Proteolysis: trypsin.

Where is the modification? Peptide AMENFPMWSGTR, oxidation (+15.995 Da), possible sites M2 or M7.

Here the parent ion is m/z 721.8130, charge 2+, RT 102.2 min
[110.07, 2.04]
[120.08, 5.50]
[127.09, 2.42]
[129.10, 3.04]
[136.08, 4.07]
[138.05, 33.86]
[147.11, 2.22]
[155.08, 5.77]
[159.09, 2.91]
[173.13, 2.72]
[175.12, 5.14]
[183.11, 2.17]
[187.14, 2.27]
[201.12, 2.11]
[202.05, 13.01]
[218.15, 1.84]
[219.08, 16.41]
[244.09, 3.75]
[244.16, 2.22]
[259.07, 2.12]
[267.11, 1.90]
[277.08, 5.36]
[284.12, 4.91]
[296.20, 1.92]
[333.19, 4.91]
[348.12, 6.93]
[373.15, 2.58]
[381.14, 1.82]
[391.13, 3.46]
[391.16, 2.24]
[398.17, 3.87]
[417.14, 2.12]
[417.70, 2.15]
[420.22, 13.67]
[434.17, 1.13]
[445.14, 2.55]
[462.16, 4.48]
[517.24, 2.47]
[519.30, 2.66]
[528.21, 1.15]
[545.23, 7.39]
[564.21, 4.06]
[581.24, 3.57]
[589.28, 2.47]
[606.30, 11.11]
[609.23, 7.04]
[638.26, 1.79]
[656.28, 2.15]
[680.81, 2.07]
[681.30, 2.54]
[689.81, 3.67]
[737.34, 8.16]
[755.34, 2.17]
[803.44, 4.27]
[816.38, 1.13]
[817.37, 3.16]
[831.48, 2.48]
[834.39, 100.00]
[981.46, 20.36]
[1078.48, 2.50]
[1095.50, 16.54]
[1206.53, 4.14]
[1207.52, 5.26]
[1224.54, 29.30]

y7 at 834.39, y8 at 981.46 and y10 at 1224.54: consistent with M2, not with M7. The modification resides on M2; written in full, AM[+15.9949]ENFPMWSGTR.

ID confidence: confident
What each peak is: 175.12: y1 +R, 333.19: y3 +GT, 420.22: y4 +S, 606.30: y5 +W, 737.34: y6 +M, 834.39: y7 +P, 417.70: y7²⁺, 981.46: y8 +F, 1095.50: y9 +N, 1224.54: y10 +E, 219.08: b2 +AM[+15.9949], 348.12: b3 +E, 462.16: b4 +N, 609.23: b5 +F, 589.28: y5-NH3, 816.38: y7-H2O, 817.37: y7-NH3, 1078.48: y9-NH3, 1206.53: y10-H2O, 1207.52: y10-NH3, 155.08: b2-CH4SO, 284.12: b3-CH4SO, 398.17: b4-CH4SO, 445.14: b4-NH3, 545.23: b5-CH4SO, 434.17: a4, 581.24: a5, 689.81: prec-CH4SO²⁺, 244.09: int. EN, 259.07: int. M[+15.9949]E-H2O, 277.08: int. M[+15.9949]E, 373.15: int. ENF-H2O, 391.13: int. M[+15.9949]EN, 391.16: int. ENF, 120.08: Imm-F, 159.09: Imm-W